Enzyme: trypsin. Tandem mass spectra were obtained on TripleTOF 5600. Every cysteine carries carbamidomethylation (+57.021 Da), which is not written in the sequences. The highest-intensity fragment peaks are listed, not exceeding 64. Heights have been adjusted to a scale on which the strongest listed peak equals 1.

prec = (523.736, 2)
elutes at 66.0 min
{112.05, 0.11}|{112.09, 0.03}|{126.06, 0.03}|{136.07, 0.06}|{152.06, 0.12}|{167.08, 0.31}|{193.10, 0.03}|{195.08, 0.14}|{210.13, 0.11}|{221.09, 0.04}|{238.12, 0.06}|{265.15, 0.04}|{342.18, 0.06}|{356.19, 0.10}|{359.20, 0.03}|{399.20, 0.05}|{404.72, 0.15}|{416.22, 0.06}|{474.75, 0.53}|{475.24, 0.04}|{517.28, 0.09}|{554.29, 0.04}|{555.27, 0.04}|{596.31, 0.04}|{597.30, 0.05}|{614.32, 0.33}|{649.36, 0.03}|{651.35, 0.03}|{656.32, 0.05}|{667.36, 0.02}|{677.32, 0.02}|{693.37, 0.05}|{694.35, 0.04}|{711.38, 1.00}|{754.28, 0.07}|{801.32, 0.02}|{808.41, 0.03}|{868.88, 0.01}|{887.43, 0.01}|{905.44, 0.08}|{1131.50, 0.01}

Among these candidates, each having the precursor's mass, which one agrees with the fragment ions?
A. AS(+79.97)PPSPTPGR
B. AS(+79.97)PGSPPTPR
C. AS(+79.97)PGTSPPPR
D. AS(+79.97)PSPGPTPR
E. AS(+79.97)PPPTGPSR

Option E, AS(+79.97)PPPTGPSR. Ion matches (b and y): 4 for A, 3 for B, 3 for C, 3 for D and 6 for E.

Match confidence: confident
What each peak is: imm. R-NH3 at 112.09 | b3-H3PO4 at 238.12 | y3-NH3 at 342.18 | y7++ at 356.19 | y4-NH3 at 399.20 | y8++ at 404.72 | y4 at 416.22 | precursor-H3PO4++ at 474.75 | y5 at 517.28 | y6-H2O at 596.31 | y6 at 614.32 | y7-H2O at 693.37 | y7-NH3 at 694.35 | y7 at 711.38